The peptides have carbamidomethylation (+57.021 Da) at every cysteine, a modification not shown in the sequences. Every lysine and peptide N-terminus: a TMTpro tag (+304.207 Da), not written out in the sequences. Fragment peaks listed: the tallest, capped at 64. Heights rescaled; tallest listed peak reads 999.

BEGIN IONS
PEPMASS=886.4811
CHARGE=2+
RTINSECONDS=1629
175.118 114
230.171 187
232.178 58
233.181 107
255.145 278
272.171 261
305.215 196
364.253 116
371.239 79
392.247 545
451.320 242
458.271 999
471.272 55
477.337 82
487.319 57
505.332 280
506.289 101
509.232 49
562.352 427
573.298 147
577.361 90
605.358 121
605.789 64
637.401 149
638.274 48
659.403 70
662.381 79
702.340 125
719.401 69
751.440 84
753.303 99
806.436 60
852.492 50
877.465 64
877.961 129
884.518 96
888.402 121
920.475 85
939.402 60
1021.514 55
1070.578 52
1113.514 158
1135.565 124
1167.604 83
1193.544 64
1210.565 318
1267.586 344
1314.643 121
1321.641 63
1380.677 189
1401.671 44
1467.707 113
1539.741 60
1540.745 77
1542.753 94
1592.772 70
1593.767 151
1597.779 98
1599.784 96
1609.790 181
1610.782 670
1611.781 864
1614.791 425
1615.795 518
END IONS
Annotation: 305.215 [tag ion]; 364.253 [a1]; 392.247 [b1]; 451.320 [y1]; 506.289 [b3]; 577.361 [a4]; 605.358 [b4]; 637.401 [y2]; 662.381 [b5]; 719.401 [b6]; 751.440 [y3]; 806.436 [b7]; 852.492 [y4]; 877.465 [parent-H2O 2+]; 877.961 [parent-NH3 2+]; 920.475 [b8]; 1021.514 [b9]; 1135.565 [b10]; 1167.604 [y8]; 1321.641 [b11]
Matches:
1. SGGVGGSNTNWK [almost certain]
Calculated monoisotopic mass: 1770.9510 Da; Intensity explained: 23%; Bond coverage: 10 of 11; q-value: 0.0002; Organism: Homo sapiens
Looks chimeric with: SLGPPQGEEDSVPR [z=2] - 175.118 [y1]; 272.171 [y2]; 371.239 [y3]; 458.271 [y4]; 505.332 [b2]; 562.352 [b3]; 573.298 [y5]; 659.403 [b4]; 702.340 [y6]; 884.518 [b6]; 888.402 [y8]; 1070.578 [b8]; 1113.514 [y10]; 1210.565 [y11]; 1267.586 [y12]; 1314.643 [b10]; 1380.677 [y13]

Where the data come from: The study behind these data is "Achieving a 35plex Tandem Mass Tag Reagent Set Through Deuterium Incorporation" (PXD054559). The biological material was derived from Homo sapiens. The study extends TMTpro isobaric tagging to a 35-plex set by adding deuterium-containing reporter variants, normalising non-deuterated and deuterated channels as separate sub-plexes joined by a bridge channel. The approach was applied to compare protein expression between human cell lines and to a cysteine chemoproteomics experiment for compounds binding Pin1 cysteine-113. Conditions of this sample: material: cells. Proteins were cut into peptides with trypsin. How were the ions fragmented? By HCD.